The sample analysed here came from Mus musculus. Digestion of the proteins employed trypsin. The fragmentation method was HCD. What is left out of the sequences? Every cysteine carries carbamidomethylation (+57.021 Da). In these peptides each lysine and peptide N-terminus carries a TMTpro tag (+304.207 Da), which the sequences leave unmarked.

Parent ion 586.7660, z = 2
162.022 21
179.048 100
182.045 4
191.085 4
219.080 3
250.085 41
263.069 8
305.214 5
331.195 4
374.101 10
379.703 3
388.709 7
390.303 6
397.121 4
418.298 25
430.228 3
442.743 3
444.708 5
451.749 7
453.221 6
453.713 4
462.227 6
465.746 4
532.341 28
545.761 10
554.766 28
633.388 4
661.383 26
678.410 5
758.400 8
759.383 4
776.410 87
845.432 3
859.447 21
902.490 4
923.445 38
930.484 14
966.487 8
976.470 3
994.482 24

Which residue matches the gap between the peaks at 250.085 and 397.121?
The distance between the peaks is 147.036, which fits the residue mass of methionine (M) with oxidation, 147.035.

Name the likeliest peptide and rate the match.
LNEDM[Oxidation]AC
Estimated confidence: confident, 99%

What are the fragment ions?
179.048 -> y1, 776.410 -> b4, 250.085 -> y2, 923.445 -> b5, 554.766 -> p-CH4SO^2+, 532.341 -> b2, 661.383 -> b3, 418.298 -> b1, 994.482 -> b6, 859.447 -> b5-CH4SO, 930.484 -> b6-CH4SO, 966.487 -> a6, 758.400 -> b4-H2O, 263.069 -> int DM[Oxidation], 390.303 -> a1, 305.214 -> tag ion, 191.085 -> int M[Oxidation]A-CO, 759.383 -> b4-NH3, 633.388 -> a3, 397.121 -> y3, 219.080 -> int M[Oxidation]A, 976.470 -> b6-H2O

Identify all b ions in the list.
b1, b2, b3, b4, b5 and b6.

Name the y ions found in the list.
y1, y2 and y3.

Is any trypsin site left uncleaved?
Missed cleavages: none.

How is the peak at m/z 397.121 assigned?
That peak, m/z 397.121, is y3: the last 3 residues (MAC), charge 1+.